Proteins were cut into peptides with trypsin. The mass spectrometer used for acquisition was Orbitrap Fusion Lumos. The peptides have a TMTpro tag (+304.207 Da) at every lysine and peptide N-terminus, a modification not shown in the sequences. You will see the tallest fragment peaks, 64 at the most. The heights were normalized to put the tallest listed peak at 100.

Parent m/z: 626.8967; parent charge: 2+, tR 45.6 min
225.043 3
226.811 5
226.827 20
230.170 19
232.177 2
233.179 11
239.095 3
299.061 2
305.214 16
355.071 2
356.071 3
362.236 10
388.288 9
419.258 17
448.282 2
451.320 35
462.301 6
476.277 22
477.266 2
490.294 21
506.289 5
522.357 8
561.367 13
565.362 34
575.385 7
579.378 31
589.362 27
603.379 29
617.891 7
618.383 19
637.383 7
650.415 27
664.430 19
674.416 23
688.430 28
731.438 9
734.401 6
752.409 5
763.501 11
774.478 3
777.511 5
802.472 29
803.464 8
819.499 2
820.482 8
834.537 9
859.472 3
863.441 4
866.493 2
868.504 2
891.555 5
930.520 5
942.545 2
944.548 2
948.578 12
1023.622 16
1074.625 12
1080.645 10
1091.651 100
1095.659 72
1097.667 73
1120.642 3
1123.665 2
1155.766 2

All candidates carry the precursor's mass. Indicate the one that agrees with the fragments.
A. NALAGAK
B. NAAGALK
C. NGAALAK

It is A, NALAGAK. b and y ions that find a matching peak: 12 for A, 6 for B and 8 for C.

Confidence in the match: 0.99
Annotated peaks:
m/z 305.214: intact tag
m/z 419.258: b1
m/z 451.320: y1
m/z 462.301: a2
m/z 490.294: b2
m/z 522.357: y2
m/z 561.367: y3-18
m/z 575.385: a3
m/z 579.378: y3
m/z 603.379: b3
m/z 617.891: precursor-18^2
m/z 618.383: precursor-17^2
m/z 650.415: y4
m/z 674.416: b4
m/z 731.438: b5
m/z 763.501: y5
m/z 774.478: a6
m/z 802.472: b6
m/z 834.537: y6